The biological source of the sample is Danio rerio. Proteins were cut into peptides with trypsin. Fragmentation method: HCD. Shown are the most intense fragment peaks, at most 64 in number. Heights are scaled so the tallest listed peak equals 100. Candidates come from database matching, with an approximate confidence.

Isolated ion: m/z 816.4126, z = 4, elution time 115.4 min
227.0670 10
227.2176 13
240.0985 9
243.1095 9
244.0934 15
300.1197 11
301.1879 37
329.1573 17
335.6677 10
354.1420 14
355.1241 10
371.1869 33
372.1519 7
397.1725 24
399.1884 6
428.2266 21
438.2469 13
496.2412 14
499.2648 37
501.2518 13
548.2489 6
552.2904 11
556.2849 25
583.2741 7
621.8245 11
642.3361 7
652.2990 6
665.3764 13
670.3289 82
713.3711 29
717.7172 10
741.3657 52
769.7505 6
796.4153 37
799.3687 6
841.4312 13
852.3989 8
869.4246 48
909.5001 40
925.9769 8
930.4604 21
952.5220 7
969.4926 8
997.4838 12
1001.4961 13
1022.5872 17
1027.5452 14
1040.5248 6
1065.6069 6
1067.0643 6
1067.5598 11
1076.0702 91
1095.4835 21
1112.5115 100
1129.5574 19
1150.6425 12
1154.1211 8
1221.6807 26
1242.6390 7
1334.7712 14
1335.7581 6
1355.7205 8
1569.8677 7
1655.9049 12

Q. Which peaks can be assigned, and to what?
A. [(301.1879, "y3 +PGK"), (438.2469, "y4 +H"), (552.2904, "y5 +N"), (665.3764, "y6 +L"), (796.4153, "y7 +M"), (909.5001, "y8 +I"), (1022.5872, "y9 +I"), (1150.6425, "y10 +Q"), (1221.6807, "y11 +A"), (1334.7712, "y12 +I"), (1655.9049, "y15 +SSF"), (1027.5452, "y19++"), (1076.0702, "y20++ +P"), (717.7172, "y20+++"), (841.4312, "y23+++ +QQD"), (329.1573, "b3 +RGD"), (428.2266, "b4 +V"), (499.2648, "b5 +A"), (556.2849, "b6 +G"), (670.3289, "b7 +N"), (335.6677, "b7++"), (741.3657, "b8 +A"), (371.1869, "b8++"), (869.4246, "b9 +Q"), (997.4838, "b10 +Q"), (1112.5115, "b11 +D"), (1067.0643, "y20-H2O++"), (1067.5598, "y20-NH3++"), (852.3989, "b9-NH3"), (1095.4835, "b11-NH3"), (548.2489, "b11-NH3++"), (642.3361, "a7"), (713.3711, "a8"), (969.4926, "a10"), (243.1095, "int. AGN"), (244.0934, "int. QD"), (300.1197, "int. PSD"), (372.1519, "int. QQD"), (397.1725, "int. DPPS"), (399.1884, "int. PSDV"), (496.2412, "int. PPSDV"), (583.2741, "int. PPSDVS")]

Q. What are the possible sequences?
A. RGDVAGNAQQDPPSDVSSFIAQIIMLNHPGK [high, 99%]

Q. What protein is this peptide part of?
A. Elongation factor 1-alpha (eef1a1l3, Q7ZWA1), residues 347 to 377.